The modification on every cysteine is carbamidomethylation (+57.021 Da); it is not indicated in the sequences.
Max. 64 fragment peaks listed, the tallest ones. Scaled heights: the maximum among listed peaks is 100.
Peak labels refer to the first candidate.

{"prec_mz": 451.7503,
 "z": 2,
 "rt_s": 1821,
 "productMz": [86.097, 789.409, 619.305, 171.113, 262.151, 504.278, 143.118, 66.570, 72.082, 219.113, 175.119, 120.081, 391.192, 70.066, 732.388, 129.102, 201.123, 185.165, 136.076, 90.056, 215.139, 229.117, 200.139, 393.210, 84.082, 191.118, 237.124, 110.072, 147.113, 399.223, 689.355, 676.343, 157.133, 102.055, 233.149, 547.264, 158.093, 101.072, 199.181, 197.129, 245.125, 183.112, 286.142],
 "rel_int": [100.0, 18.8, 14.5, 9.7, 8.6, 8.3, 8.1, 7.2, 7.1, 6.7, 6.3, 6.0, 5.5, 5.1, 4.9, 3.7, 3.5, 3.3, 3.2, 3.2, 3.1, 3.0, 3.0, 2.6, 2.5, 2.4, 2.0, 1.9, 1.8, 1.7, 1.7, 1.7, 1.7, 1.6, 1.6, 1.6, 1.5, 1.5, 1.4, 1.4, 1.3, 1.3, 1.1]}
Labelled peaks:
y1: 175.119
y2: 262.151
y3: 391.192
y4: 504.278
y5: 619.305
y6: 732.388
y7: 789.409
b2: 171.113
b4: 399.223
y1-NH3: 158.093
y2-NH3: 245.125
a2: 143.118
internal-LD-CO: 201.123
internal-LD: 229.117
internal-GLD: 286.142
immonium L/I: 86.097
immonium E: 102.055
Candidate sequences:
1) LGLDIESR (prob. 99%)
Mods: none
Formula: C38H67N11O14
Calculated monoisotopic mass: 901.4869 Da
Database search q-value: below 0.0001
Protein: Poly(A) polymerase I (pcnB, Q1D9A9)
Taxon: Myxococcus xanthus

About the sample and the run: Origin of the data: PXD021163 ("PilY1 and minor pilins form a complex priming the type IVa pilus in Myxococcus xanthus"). Biological source: Myxococcus xanthus DK 1622. Sample details: strain: DK1622 derivative. Proteins were cut into peptides with trypsin. The measurements were made on Q Exactive.